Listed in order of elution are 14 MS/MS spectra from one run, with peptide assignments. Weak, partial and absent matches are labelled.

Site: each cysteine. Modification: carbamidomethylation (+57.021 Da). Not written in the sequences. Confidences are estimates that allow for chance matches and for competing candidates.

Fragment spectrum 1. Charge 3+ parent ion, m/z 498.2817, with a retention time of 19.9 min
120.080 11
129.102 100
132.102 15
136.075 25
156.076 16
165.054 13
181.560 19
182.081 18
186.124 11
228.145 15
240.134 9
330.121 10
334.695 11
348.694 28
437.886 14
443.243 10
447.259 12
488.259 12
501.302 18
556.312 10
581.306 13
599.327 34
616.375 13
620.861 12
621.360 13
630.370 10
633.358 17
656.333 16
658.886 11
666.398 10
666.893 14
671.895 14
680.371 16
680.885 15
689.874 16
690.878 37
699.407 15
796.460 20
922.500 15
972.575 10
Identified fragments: 132.102 = y1 | 348.694 = b6^2+ | 447.259 = y9^2+ | 501.302 = y5 | 599.327 = b5 | 699.407 = y7 | 796.460 = y8
Peptide candidates:
* ERGQKPPPTPSGKL at M+1 - probable, 90%
Mods: none
Theoretical neutral mass: 1490.8205 Da
Cleavages seen: 5 of 13
Precursor neutral mass: 1491.823 Da (M+1 peak)
Residues whose order the peaks leave open: E1-K5, P8-T9, P10-K13

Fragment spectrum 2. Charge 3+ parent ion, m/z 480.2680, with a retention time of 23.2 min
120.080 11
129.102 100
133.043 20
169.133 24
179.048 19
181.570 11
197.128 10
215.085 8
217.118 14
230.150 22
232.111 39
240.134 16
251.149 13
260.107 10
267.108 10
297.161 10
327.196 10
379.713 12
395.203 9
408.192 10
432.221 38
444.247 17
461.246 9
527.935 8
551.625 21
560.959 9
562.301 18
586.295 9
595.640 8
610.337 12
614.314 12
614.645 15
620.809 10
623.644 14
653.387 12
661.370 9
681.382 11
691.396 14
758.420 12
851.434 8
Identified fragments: 297.161 = b5-17^2+ | 379.713 = y7^2+ | 461.246 = y4 | 562.301 = y5 | 610.337 = b5 | 653.387 = a6 | 661.370 = y6 | 681.382 = b6 | 758.420 = y7
Peptide candidates:
* KRNPNAPVTKAGW - probable, 90%
Mods: none
Theoretical neutral mass: 1437.7841 Da
Precursor mass error: -1.3 ppm
Cleavages seen: 5 of 12
Precursor neutral mass: 1437.782 Da
Residues whose order the peaks leave open: K1-N5, K10-W13

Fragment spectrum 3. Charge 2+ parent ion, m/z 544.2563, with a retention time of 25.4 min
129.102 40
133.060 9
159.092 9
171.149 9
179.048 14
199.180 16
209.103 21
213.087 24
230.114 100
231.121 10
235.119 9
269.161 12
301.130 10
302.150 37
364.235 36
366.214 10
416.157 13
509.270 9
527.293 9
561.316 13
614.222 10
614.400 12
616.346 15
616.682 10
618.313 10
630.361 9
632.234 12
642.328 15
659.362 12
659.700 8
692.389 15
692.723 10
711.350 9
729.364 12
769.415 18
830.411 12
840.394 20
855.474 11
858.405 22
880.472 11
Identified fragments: 133.060 = y1 | 199.180 = a2 | 213.087 = y2-17 | 230.114 = y2 | 301.130 = internal-HY | 364.235 = b3 | 416.157 = internal-HYD | 527.293 = b4 | 642.328 = b5 | 711.350 = b6-18 | 729.364 = b6 | 830.411 = a7 | 840.394 = b7-18 | 858.405 = b7
Peptide candidates:
* IIHYDSEPN - secure, 99%
Mods: none
Theoretical neutral mass: 1086.4982 Da
Precursor mass error: -0.1 ppm
Cleavages seen: 6 of 8
Precursor neutral mass: 1086.498 Da
Residues whose order the peaks leave open: I1-H3

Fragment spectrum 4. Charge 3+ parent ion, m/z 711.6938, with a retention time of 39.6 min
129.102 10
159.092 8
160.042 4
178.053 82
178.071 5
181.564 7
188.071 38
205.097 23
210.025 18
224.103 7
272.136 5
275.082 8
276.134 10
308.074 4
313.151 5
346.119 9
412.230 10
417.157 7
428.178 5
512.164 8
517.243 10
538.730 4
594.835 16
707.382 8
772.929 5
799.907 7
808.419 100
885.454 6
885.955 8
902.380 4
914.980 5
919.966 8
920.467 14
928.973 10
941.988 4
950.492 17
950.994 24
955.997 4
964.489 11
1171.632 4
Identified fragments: 159.092 = imm W | 205.097 = y1 | 276.134 = y2 | 313.151 = internal-PQS | 412.230 = internal-RPSA | 428.178 = internal-PQSD | 517.243 = y5 | 594.835 = b12^2+ | 707.382 = b14^2+ | 799.907 = b16-17^2+ | 808.419 = b16^2+ | 885.454 = b18^2+ | 885.955 = b18^2+ iso1 | 919.966 = b19-18^2+ | 920.467 = b19-18^2+ iso1 | 928.973 = b19^2+ | 964.489 = b20^2+ | 1171.632 = b12-17
Peptide candidates:
* APVGRAPRPSAQPQSDPGSAW at M+1 - probable, 90%
Mods: none
Theoretical neutral mass: 2131.0559 Da
Cleavages seen: 6 of 20
Precursor neutral mass: 2132.060 Da (M+1 peak)
Residues whose order the peaks leave open: A1-Q12, P13-Q14, S15-D16, P17-G18

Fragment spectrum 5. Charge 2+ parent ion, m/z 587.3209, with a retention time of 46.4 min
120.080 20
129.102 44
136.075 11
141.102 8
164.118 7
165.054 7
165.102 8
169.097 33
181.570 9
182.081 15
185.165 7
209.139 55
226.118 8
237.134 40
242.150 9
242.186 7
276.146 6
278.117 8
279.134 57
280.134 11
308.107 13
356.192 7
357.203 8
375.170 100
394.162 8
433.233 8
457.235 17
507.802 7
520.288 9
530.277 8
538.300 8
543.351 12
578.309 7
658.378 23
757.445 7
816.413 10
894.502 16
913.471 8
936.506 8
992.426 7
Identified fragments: 136.075 = imm Y | 182.081 = y1 | 209.139 = a2 | 237.134 = b2 | 279.134 = y2 | 394.162 = y3 | 520.288 = b5-18 | 538.300 = b5 | 578.309 = precursor-17^2+ | 894.502 = b8 | 936.506 = y8
Peptide candidates:
* HVTSIKIDPY at M+1 - secure, 99%
Mods: none
Theoretical neutral mass: 1171.6237 Da
Cleavages seen: 5 of 9
Precursor neutral mass: 1172.627 Da (M+1 peak)
Residues whose order the peaks leave open: H1-V2, T3-I5, K6-I7

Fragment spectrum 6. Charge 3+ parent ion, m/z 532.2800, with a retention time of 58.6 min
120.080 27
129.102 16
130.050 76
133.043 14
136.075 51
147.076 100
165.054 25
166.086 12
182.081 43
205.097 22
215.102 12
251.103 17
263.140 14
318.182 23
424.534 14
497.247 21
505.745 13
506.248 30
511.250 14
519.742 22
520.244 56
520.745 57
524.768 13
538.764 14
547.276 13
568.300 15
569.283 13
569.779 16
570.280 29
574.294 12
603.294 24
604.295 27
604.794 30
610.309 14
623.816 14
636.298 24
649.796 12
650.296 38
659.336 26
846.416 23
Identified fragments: 120.080 = imm F | 130.050 = y1-17 | 147.076 = y1 | 318.182 = internal-FVA | 497.247 = b8^2+ | 603.294 = b5 | 659.336 = b12-18^2+ | 846.416 = b7
Peptide candidates:
* IRSMDKDFVAATIQ - probable, 90%
Mods: none
Theoretical neutral mass: 1593.8185 Da
Precursor mass error: -0.2 ppm
Cleavages seen: 4 of 13
Precursor neutral mass: 1593.818 Da
Residues whose order the peaks leave open: I1-D5, K6-D7, V9-I13

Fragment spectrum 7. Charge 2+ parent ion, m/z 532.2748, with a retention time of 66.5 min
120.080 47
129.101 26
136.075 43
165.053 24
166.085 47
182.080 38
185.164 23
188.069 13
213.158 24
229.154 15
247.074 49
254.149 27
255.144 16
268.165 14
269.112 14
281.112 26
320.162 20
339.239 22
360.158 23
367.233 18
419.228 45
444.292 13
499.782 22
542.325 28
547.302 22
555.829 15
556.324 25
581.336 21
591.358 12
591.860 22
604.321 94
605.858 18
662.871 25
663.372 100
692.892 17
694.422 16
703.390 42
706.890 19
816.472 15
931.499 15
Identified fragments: 120.080 = imm F | 166.085 = y1 | 247.074 = b2 | 254.149 = internal-VGP | 360.158 = b3 | 367.233 = internal-LVGP | 547.302 = y4 | 604.321 = y5 | 703.390 = y6 | 816.472 = y7 | 931.499 = y8
Peptide candidates:
* MDLVGPQRF at M+1 - secure, 99%
Mods: none
Theoretical neutral mass: 1061.5328 Da
Cleavages seen: 6 of 8
Precursor neutral mass: 1062.535 Da (M+1 peak)
Residues whose order the peaks leave open: P6-R8

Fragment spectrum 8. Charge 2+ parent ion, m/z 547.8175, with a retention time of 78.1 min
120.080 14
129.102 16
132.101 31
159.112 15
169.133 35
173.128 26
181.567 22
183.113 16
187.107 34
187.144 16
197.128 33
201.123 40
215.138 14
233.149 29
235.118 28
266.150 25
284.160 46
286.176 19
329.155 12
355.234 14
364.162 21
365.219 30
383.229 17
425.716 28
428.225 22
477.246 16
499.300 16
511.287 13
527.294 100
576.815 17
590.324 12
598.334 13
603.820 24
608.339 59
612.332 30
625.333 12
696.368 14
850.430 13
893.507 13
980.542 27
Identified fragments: 132.101 = y1 | 173.128 = a2 | 183.113 = b2-18 | 201.123 = b2 | 286.176 = internal-ATL | 364.162 = internal-PHE | 383.229 = internal-ATLP | 477.246 = internal-LPHE | 511.287 = y4 | 590.324 = y5-18 | 608.339 = y5 | 893.507 = y8 | 980.542 = y9
Peptide candidates:
* ISATLPHEIL at M+1 - secure, 99%
Mods: none
Theoretical neutral mass: 1092.6179 Da
Cleavages seen: 5 of 9
Precursor neutral mass: 1093.620 Da (M+1 peak)
Residues whose order the peaks leave open: A3-L5, H7-I9

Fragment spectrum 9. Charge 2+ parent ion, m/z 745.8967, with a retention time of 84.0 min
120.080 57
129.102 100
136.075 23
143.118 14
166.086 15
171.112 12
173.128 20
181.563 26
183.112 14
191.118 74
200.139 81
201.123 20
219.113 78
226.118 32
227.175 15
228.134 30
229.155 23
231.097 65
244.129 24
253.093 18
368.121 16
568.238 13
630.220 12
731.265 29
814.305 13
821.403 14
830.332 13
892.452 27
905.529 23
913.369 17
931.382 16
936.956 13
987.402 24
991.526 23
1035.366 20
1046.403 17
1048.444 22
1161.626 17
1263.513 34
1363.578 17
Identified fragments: 231.097 = y2 | 892.452 = b9 | 991.526 = b10 | 1161.626 = b12
Peptide candidates:
* AHPSITDVAVIGVPD - probable, 90%
Mods: none
Theoretical neutral mass: 1489.7777 Da
Precursor mass error: +0.8 ppm
Cleavages seen: 4 of 14
Precursor neutral mass: 1489.779 Da
Residues whose order the peaks leave open: A1-A9, I11-G12, P14-D15

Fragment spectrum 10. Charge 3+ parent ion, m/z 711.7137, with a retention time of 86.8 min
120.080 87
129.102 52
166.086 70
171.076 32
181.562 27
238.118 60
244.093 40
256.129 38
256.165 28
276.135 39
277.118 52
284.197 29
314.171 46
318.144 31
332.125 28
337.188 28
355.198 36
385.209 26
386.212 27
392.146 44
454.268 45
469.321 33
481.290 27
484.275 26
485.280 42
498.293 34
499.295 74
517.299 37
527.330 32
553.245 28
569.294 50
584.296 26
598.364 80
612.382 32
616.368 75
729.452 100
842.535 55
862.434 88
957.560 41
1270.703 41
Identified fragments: 120.080 = imm F | 166.086 = y1 | 238.118 = internal-PGT-18 | 244.093 = internal-DQ | 256.129 = internal-PGT | 276.135 = y2-18 | 277.118 = y2-17 | 314.171 = internal-VVD | 355.198 = internal-PGTV | 392.146 = y3-17 | 454.268 = internal-PGTVV | 517.299 = b5 | 569.294 = internal-PGTVVD | 616.368 = b6 | 729.452 = b7 | 842.535 = b8 | 862.434 = y8 | 957.560 = b9 | 1270.703 = b12
Peptide candidates:
* TTSKVVIIDANQPGTVVDQF at M+1 - probable, 90%
Mods: none
Theoretical neutral mass: 2131.1161 Da
Cleavages seen: 7 of 19
Precursor neutral mass: 2132.119 Da (M+1 peak)
Residues whose order the peaks leave open: T1-V5, A10-Q12, P13-Q19

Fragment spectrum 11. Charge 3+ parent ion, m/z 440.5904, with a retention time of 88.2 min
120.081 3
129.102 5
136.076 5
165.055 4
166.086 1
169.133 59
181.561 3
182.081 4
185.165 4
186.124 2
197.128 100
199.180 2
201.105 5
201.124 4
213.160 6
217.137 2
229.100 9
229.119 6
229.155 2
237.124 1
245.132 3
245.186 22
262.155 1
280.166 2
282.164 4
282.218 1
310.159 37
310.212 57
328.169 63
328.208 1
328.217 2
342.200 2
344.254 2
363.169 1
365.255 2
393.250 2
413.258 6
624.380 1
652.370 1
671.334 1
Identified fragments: 120.081 = b3-18^2+ | 136.076 = imm Y | 182.081 = y1 | 186.124 = b2 | 671.334 = b7
Peptide candidates:
* GKADAEVKLILY - uncertain, 40%
* none of these - uncertain, 60%
Precursor neutral mass: 1318.749 Da

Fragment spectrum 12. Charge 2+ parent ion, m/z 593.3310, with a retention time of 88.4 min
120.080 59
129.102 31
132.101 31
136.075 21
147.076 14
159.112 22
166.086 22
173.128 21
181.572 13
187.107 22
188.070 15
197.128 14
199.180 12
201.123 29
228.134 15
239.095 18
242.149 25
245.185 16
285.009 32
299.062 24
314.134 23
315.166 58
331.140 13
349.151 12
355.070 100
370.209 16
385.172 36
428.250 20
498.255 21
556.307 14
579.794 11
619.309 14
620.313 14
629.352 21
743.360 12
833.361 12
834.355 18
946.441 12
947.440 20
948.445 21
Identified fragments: 132.101 = y1 | 159.112 = a2 | 187.107 = b2 | 245.185 = y2 | 314.134 = internal-PTD | 315.166 = b3 | 370.209 = internal-QLQ | 385.172 = internal-PTDA | 428.250 = b4 | 498.255 = internal-PTDAL | 556.307 = b5 | 629.352 = y6
Peptide candidates:
* SVQLQPTDALL at M+1 - secure, 99%
Mods: none
Theoretical neutral mass: 1183.6449 Da
Cleavages seen: 6 of 10
Precursor neutral mass: 1184.647 Da (M+1 peak)
Residues whose order the peaks leave open: S1-V2, P6-A9

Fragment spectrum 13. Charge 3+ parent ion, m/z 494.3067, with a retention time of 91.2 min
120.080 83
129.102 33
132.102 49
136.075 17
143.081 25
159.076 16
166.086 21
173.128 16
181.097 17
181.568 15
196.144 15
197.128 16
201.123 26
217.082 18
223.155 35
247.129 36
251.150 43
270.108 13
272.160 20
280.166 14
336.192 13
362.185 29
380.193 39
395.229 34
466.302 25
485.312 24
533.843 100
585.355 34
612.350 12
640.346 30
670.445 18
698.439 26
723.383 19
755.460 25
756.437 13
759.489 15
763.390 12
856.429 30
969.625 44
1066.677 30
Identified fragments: 120.080 = imm F | 143.081 = b2 | 166.086 = y1 | 272.160 = internal-ASL | 395.229 = internal-SLPP | 485.312 = y8^2+ | 533.843 = y9^2+ | 759.489 = y6 | 969.625 = y8 | 1066.677 = y9
Peptide candidates:
* AAASLPPLPRKVLF at M+1 - probable, 90%
Mods: none
Theoretical neutral mass: 1478.8973 Da
Cleavages seen: 5 of 13
Precursor neutral mass: 1479.898 Da (M+1 peak)
Residues whose order the peaks leave open: A3-L5, P7-L8, P9-L13

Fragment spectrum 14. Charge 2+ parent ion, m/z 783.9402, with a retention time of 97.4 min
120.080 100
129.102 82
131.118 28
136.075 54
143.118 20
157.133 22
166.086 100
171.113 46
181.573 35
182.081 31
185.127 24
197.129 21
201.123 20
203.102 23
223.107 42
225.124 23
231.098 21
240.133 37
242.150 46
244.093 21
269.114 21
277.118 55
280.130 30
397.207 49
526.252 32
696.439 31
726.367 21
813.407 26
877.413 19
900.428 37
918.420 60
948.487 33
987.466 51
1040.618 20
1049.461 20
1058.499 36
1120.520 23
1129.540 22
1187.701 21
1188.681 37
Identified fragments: 120.080 = imm F | 166.086 = y1 | 223.107 = y2 | 280.130 = y3 | 696.439 = b6 | 1040.618 = b10
Peptide candidates:
* IKQNIVISSGFVGGF at M+1 - probable, 90%
Mods: none
Theoretical neutral mass: 1564.8613 Da
Cleavages seen: 5 of 14
Precursor neutral mass: 1565.866 Da (M+1 peak)
Residues whose order the peaks leave open: I1-V6, I7-G10, F11-V12

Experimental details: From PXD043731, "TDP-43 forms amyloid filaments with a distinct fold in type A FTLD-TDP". Source organism: Homo sapiens. Cleaved with chymotrypsin. Precursors were fragmented using HCD; instrument: Orbitrap Eclipse.